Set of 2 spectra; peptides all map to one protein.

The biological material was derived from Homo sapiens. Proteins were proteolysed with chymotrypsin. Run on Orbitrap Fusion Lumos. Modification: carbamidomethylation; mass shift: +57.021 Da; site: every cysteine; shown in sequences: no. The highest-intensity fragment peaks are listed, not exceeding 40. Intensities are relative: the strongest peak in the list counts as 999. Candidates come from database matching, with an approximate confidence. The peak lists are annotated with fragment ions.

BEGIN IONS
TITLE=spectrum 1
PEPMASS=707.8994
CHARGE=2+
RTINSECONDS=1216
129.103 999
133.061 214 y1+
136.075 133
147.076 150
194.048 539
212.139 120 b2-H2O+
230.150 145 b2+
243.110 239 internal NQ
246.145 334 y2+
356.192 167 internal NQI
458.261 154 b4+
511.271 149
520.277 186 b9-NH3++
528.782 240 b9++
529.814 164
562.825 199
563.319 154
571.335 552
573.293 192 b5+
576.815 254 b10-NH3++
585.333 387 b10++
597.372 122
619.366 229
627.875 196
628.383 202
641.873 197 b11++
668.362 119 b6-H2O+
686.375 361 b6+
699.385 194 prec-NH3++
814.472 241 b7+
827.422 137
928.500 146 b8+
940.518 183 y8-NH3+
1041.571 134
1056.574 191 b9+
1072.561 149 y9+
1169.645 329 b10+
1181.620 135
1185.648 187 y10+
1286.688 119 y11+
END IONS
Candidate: KTIDDLKNQILN
Estimated probability: 99%

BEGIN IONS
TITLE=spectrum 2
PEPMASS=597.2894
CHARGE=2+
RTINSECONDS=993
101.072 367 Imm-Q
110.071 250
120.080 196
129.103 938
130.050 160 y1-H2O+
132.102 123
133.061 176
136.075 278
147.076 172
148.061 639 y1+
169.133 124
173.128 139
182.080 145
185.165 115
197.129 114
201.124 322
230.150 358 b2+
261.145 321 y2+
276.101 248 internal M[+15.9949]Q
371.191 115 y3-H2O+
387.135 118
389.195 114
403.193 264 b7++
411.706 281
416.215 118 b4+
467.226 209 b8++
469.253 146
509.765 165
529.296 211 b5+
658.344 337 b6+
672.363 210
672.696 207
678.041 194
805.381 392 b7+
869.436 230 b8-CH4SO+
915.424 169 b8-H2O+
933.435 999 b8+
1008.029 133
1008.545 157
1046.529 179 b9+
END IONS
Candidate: TKADLEM[+15.9949]QIE
Estimated probability: 99%

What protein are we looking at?
Keratin, type I cytoskeletal 10 (KRT10, P13645).

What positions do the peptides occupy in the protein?
KTIDDLKNQILN (201-212), TKADLEMQIE (265-274).

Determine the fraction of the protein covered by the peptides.
22 of 584 amino acid residues (4%).